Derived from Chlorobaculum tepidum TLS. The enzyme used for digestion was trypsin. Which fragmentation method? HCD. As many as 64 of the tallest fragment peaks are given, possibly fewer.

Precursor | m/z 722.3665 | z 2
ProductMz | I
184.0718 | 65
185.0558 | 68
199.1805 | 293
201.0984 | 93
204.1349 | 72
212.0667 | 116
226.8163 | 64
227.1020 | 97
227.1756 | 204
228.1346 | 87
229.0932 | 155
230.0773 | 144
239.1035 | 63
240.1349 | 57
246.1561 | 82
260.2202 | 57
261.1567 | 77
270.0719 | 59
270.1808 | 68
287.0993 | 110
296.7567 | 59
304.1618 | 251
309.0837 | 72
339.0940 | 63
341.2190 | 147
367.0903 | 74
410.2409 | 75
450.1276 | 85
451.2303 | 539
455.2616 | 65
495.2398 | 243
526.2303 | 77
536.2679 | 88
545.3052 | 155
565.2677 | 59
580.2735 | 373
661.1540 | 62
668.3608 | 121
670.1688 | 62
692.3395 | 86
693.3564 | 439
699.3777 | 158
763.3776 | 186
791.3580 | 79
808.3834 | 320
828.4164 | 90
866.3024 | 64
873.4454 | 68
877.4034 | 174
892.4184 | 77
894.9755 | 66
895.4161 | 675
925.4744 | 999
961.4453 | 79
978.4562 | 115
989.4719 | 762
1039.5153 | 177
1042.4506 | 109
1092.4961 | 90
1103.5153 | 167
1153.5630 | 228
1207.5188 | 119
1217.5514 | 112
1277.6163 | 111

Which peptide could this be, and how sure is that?
ILNNPEAM[Oxidation]AAVER
Estimated confidence: 0.99
Other possibilities: none

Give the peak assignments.
304.16 → y2
545.31 → y5
692.34 → y6
763.38 → y7
892.42 → y8
989.47 → y9
495.24 → y9^2
1103.52 → y10
1217.55 → y11
227.18 → b2
341.22 → b3
455.26 → b4
699.38 → y7-CH4SO
828.42 → y8-CH4SO
925.47 → y9-CH4SO
1039.52 → y10-CH4SO
1153.56 → y11-CH4SO
199.18 → a2
Likely co-fragmented peptide: GNDNM[Oxidation]SDLEFER (2+, m/z 721.80): b3 287.10, y3 451.23, y4 580.27, y5 693.36, y6 808.38, y7 895.42, y8 1042.45